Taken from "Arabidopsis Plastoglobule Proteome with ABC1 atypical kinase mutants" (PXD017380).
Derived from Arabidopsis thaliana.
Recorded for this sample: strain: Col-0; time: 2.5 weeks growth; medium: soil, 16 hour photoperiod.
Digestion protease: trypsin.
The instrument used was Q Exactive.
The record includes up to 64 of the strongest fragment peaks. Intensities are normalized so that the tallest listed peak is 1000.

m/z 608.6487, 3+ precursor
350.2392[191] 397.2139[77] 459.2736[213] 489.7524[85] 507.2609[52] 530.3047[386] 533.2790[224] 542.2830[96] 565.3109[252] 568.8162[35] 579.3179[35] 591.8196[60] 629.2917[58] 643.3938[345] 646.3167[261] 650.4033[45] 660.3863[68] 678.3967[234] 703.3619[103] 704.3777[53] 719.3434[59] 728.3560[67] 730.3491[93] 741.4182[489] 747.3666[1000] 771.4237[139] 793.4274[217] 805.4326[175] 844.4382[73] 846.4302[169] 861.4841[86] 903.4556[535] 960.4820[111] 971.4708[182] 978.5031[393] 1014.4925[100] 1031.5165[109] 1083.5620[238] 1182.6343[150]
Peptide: LHVTNLDQGVTNEDIR [probable]
PTMs: none
Theoretical neutral mass: 1822.9173 Da
Bond coverage: 7 of 15
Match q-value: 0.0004
Stretches of unproven order: L1-N5, N12-R16
Identified fragments: y6 at 747.3666; y8 at 903.4556; b9 at 978.5031; y5 at 646.3167; b5 at 565.3109; b6 at 678.3967; b7 at 793.4274; y7 at 846.4302; b9-H2O at 960.4820; y9 at 1031.5165; y9-NH3 at 1014.4925; b9++ at 489.7524; b7++ at 397.2139; b6-H2O at 660.3863; y5-NH3 at 629.2917; y9-H2O++ at 507.2609; a6 at 650.4033